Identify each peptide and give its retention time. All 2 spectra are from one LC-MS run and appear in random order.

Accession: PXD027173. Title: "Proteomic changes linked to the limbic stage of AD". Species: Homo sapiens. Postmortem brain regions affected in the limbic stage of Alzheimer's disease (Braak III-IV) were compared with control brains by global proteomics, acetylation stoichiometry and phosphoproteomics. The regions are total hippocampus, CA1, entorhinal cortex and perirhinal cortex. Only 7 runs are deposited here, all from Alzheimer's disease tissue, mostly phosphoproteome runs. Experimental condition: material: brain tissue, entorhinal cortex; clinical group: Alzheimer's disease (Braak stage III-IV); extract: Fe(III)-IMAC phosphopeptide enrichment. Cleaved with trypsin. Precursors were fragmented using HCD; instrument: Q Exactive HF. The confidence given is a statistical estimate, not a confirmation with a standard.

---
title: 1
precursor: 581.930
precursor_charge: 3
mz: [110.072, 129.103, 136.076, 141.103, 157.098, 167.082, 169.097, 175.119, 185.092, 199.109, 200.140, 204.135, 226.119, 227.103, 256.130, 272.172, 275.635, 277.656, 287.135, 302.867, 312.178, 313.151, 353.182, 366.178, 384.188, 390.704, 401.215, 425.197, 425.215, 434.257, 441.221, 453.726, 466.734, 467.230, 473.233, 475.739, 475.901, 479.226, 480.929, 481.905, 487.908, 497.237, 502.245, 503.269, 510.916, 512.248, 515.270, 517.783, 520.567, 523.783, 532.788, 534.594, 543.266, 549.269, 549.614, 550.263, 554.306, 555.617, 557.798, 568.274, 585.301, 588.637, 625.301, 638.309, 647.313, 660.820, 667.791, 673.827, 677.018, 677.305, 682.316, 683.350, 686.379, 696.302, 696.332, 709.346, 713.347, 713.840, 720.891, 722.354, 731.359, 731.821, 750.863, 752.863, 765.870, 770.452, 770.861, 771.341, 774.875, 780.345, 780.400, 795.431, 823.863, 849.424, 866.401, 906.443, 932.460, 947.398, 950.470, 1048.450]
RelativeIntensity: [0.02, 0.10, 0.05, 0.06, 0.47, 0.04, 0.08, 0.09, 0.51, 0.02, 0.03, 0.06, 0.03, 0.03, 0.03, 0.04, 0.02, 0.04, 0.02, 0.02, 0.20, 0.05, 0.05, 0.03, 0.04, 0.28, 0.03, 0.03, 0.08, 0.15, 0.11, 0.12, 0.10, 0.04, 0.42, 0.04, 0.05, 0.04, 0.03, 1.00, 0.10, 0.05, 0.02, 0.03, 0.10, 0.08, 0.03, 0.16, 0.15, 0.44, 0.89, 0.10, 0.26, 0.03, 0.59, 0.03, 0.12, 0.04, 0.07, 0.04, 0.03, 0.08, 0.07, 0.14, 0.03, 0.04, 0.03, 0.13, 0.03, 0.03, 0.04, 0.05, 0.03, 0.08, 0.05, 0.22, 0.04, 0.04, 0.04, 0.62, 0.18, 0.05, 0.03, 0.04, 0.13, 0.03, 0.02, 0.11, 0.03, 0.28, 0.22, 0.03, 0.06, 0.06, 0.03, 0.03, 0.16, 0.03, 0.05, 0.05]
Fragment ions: 110.07 (imm. H), 157.10 (a2), 167.08 (b2-H2O), 175.12 (y1), 185.09 (b2), 226.12 (internal PAG), 256.13 (internal SPA), 277.66 (y4 2+), 287.14 (internal SAQ), 312.18 (y2), 313.15 (internal SPAG), 353.18 (b4), 384.19 (internal PAGSA), 390.70 (y6 2+), 425.22 (y7-H3PO4 2+), 441.22 (y3), 475.74 (y8-H3PO4 2+), 479.23 (b6-H2O), 497.24 (b6), 512.25 (internal PAGSAQ), 520.57 (y14 3+), 549.27 (p-H3PO4 3+), 550.26 (b7-H2O), 554.31 (y4), 568.27 (b7), 647.31 (y12-H3PO4 2+), 667.79 (y11 2+), 683.35 (y5), 696.30 (y12 2+), 696.33 (b8), 731.36 (y14-H3PO4 2+), 731.82 (y13 2+), 771.34 (y14-H2O 2+), 774.88 (y15-H3PO4 2+), 780.35 (y14 2+), 780.40 (y6), 823.86 (y15 2+), 849.42 (y7-H3PO4), 866.40 (b10-H3PO4), 947.40 (y7), 950.47 (y8-H3PO4), 1048.45 (y8)
Peptide: PSPAGSAQTS[+79.9663]PELEHR (confidence 0.99)
Retention time: 35.2 min

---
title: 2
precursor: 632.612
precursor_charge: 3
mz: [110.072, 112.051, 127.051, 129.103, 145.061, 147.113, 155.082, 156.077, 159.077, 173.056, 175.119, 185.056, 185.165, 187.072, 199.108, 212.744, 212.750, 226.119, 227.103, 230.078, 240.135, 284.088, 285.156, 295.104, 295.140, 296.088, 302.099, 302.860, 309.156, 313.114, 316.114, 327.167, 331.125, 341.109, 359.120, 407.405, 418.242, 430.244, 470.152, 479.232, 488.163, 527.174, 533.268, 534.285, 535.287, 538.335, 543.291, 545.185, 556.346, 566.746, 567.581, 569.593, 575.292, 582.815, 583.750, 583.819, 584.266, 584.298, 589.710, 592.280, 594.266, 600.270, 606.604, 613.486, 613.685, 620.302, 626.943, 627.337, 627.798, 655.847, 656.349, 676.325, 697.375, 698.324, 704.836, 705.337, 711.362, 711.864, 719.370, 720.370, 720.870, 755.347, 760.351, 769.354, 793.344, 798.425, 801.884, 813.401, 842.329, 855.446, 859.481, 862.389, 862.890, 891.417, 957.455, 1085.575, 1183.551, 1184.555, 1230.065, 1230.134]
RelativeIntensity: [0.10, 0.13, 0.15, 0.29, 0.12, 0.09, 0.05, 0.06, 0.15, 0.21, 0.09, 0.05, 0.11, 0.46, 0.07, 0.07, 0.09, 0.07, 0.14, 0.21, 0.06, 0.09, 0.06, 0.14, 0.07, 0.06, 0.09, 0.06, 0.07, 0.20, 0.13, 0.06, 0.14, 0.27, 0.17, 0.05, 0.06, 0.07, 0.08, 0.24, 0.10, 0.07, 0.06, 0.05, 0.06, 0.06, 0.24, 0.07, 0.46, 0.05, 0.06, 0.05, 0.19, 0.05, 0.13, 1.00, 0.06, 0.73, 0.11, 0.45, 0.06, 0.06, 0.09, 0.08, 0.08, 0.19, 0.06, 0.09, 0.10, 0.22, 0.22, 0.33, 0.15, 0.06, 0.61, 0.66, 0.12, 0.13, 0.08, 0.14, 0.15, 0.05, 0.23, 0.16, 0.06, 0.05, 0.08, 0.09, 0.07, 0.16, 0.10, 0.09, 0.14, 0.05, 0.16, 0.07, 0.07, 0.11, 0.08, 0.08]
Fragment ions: 110.07 (imm. H), 129.10 (y1-H2O), 145.06 (a2), 147.11 (y1), 155.08 (internal GP), 159.08 (internal GE-CO), 173.06 (b2), 187.07 (internal GE), 199.11 (internal PE-CO), 226.12 (internal GPA), 227.10 (internal PE), 230.08 (b3), 284.09 (internal DGE-H2O), 302.10 (internal DGE), 316.11 (internal GEE), 331.13 (a4), 341.11 (b4-H2O), 359.12 (b4), 430.24 (y8-H3PO4 2+), 470.15 (b5-H2O), 479.23 (y8 2+), 488.16 (b5), 527.17 (b6-H2O), 538.34 (y5-H2O), 543.29 (y10-H3PO4 2+), 545.19 (b6), 556.35 (y5), 592.28 (y10 2+), 627.34 (y12-H3PO4 2+), 627.80 (y11 2+), 655.85 (y13-H3PO4 2+), 656.35 (y13-H3PO4 2+ isotope), 676.33 (y12 2+), 704.84 (y13 2+), 705.34 (y6-H2O), 720.37 (y14-H3PO4 2+), 720.87 (y14-H3PO4 2+ isotope), 760.35 (y14-H2O 2+), 769.35 (y14 2+), 813.40 (y16-H3PO4 2+), 859.48 (y8-H3PO4), 862.39 (y16 2+), 862.89 (y16 2+ isotope), 957.46 (y8), 1085.58 (y10-H3PO4), 1183.55 (y10)
Peptide: GDGEEGPAPEPHS[+79.9663]PPSKK (confidence 0.98)
Retention time: 22.0 min